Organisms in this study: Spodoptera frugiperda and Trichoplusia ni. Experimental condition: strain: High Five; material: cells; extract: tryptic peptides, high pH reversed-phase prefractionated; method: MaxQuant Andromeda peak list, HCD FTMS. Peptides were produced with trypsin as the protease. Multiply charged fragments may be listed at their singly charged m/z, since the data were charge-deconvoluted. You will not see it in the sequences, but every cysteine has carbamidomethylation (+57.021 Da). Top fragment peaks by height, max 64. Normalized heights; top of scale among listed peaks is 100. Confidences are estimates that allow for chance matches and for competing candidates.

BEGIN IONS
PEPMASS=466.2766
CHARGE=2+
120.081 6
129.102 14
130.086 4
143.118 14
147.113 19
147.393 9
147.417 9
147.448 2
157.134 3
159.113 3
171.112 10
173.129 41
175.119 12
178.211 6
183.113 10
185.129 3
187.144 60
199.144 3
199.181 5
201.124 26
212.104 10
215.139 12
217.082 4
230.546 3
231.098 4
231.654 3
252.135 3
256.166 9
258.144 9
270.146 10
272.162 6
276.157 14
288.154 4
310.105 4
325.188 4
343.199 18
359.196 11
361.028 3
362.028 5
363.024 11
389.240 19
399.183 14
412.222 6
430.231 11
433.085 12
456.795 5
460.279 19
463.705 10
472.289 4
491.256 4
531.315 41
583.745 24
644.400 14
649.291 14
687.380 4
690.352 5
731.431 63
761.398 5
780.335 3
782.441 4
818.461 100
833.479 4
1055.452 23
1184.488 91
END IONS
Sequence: ISSIAAIEK
P(correct): 99%
Modified residues: none
Error: +0.1 ppm
Explained intensity: 51%
Backbone bonds with an ion: 8 of 8
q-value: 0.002
Protein match: Apoptosis-inducing factor 3-like isoform X1 (LOC113503050, A0A7E5WIY0)
Location: 246-254
Observed mass: 930.539 Da
Order not shown by the fragments: none
Peak identities: 129.102 y1-H2O; 130.086 y1-NH3; 147.113 y1; 157.134 internal IA-CO; 173.129 a2; 183.113 b2-H2O; 185.129 internal IA; 201.124 b2; 256.166 internal IAA; 258.144 y2-H2O; 270.146 b3-H2O; 272.162 internal SIA; 276.157 y2; 288.154 b3; 343.199 internal SIAA; 359.196 internal SSIA; 389.240 y3; 460.279 y4; 531.315 y5; 644.400 y6; 731.431 y7; 818.461 y8